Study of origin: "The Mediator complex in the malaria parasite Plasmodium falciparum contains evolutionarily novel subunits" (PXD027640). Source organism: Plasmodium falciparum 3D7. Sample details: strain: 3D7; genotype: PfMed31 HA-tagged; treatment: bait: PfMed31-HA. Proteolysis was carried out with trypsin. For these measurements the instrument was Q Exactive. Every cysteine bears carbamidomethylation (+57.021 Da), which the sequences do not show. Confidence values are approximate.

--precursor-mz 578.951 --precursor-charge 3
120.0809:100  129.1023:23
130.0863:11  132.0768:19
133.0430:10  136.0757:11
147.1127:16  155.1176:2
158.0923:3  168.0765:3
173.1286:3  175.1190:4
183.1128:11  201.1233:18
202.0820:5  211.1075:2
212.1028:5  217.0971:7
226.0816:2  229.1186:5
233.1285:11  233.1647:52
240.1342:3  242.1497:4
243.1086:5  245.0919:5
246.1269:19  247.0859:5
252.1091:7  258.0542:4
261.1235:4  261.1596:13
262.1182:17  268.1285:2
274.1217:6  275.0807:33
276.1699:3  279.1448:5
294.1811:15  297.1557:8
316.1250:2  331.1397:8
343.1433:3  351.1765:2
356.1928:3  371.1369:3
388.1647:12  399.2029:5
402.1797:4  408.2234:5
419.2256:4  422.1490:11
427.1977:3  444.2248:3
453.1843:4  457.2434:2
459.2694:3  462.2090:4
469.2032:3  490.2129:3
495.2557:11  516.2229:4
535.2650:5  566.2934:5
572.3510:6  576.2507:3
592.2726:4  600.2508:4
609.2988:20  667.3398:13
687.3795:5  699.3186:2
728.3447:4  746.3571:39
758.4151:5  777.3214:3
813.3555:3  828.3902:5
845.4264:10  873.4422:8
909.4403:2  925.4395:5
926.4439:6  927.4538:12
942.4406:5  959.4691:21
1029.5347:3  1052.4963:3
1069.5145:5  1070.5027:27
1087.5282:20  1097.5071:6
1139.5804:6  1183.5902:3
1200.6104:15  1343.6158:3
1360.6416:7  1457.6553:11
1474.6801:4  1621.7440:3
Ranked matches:
* IFNCIQNVHNSNFK [0.99]
Formula: C76H115N23O22S
Protein: Exoribonuclease, putative (PF3D7_1337300, A0A5K1K8K9)
Protein positions: 726-739
Neutral mass: 1733.831 Da
Peaks accounted for: F immonium (120.0809); y1-H2O (129.1023); y1-NH3 (130.0863); C(cam) immonium (133.0430); y1 (147.1127); internal NS (202.0820); a2 (233.1647); internal IQ (242.1497); internal QN (243.1086); internal CI-CO (246.1269); internal NC-CO (247.0859); internal HN (252.1091); b2 (261.1596); internal FN (262.1182); internal CI (274.1217); internal NC (275.0807); y2-H2O (276.1699); y2 (294.1811); internal NSN (316.1250); internal NVH (351.1765); internal IQN (356.1928); internal NCI (388.1647); internal CIQ (402.1797); y3 (408.2234); internal FNC (422.1490); internal HNSN (453.1843); y4 (495.2557); internal NCIQ (516.2229); y9-H2O^2 (535.2650); y5-NH3 (592.2726); y5 (609.2988); y6-H2O (728.3447); y6 (746.3571); y7 (845.4264); y8-NH3 (942.4406); y8 (959.4691); y9-H2O (1069.5145); y9-NH3 (1070.5027); y9 (1087.5282); y10-NH3 (1183.5902); y10 (1200.6104); y11-NH3 (1343.6158); y11 (1360.6416); y12-NH3 (1457.6553); y12 (1474.6801); y13 (1621.7440)
Further peaks fit a co-eluting peptide: EVPYTFGGGTK, 2+, precursor 578.29. Ions: b2 (229.1186); y5 (419.2256); y6 (566.2934); y7 (667.3398); y9 (927.4538)